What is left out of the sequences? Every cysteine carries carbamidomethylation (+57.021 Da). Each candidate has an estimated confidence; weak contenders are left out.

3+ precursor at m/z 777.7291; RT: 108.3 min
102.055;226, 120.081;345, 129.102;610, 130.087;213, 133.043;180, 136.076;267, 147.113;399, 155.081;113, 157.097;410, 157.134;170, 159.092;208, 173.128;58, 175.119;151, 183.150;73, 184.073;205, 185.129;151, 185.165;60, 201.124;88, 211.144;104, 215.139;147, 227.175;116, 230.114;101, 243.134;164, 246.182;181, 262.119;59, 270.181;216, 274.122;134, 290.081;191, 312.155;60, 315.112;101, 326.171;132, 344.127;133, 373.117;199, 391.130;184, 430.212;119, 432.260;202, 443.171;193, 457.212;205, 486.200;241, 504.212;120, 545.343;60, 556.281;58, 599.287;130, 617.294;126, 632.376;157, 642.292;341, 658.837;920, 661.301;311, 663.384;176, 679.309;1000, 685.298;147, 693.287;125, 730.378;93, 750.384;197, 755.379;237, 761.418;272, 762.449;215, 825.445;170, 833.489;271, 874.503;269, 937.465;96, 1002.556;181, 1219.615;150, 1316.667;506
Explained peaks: 658.84 = y11 2+, 129.10 = a1, 1316.67 = y11, 157.10 = b1, 147.11 = y1, 642.29 = b5-H2O, 761.42 = y6, 874.50 = y7, 755.38 = b6-H2O, 102.06 = immonium E, 270.18 = b2, 130.09 = y1-NH3, 159.09 = immonium W, 432.26 = y3, 373.12 = int(CET-H2O), 443.17 = int(PGCQ), 290.08 = int(CE), 391.13 = int(CET), 246.18 = y2, 1002.56 = y8, 133.04 = immonium C(cam), 243.13 = int(LE), 632.38 = y5, 1219.62 = y10, 685.30 = int(PGCQLE), 215.14 = int(TL), 274.12 = int(LC), 504.21 = int(LCET), 430.21 = b3, 227.18 = int(LL), 155.08 = int(PG), 315.11 = int(PGC), 201.12 = int(SL), 545.34 = y4, 173.13 = int(SL-CO)
Interpretation: [+43.0058]-LLCETLLEPGCQLESLWVK
How sure: 0.99
Modifications: carbamylation on the N-terminus
Molecular formula: C103H167N25O32S2
Theoretical neutral mass: 2330.1650 Da
Matched intensity: 60%
Cleavages seen: 13 of 18
Species: Homo sapiens
Neutral mass: 2330.165 Da
Residues the ladder does not order: E4-E8, G10-C11

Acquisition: The material is from Homo sapiens. Conditions of this sample: material: bladder tissue; method: LC-MS/MS, Q Exactive HF. Enzymatic digestion was performed using trypsin. Fragmentation by HCD.